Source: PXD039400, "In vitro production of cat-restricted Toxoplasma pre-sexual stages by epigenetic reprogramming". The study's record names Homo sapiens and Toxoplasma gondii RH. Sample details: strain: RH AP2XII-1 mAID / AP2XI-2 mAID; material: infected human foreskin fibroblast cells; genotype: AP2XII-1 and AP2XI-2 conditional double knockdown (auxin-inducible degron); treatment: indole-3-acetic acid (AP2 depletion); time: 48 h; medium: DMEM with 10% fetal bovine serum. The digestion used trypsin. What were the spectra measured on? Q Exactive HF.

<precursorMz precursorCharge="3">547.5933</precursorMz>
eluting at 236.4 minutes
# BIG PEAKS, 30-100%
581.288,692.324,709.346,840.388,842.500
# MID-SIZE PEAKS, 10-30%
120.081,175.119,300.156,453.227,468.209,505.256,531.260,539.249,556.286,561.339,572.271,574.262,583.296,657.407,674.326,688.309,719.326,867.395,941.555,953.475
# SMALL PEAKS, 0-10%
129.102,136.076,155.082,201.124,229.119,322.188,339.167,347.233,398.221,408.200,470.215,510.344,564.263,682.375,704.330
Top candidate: EQVEAMLMQQMFR
Probability: 0.99
Not ruled out: n/a
Modifications: none; Molecular formula: C69H113N19O21S3; Precursor error: +3.7 ppm; Matched intensity: 57%; Order not fixed by the main ion series: E1-Q2, V3-M6
Explained peaks: 120.081 -> imm(F) | 175.119 -> y(1) | 201.124 -> int. VE-CO | 229.119 -> int. VE | 300.156 -> int. VEA | 322.188 -> y(2) | 339.167 -> b(3)-H2O | 453.227 -> y(3) | 468.209 -> b(4)-H2O | 539.249 -> b(5)-H2O | 564.263 -> y(4)-NH3 | 581.288 -> y(4) | 688.309 -> b(6) | 692.324 -> y(11)^2+ | 709.346 -> y(5) | 840.388 -> y(6) | 953.475 -> y(7)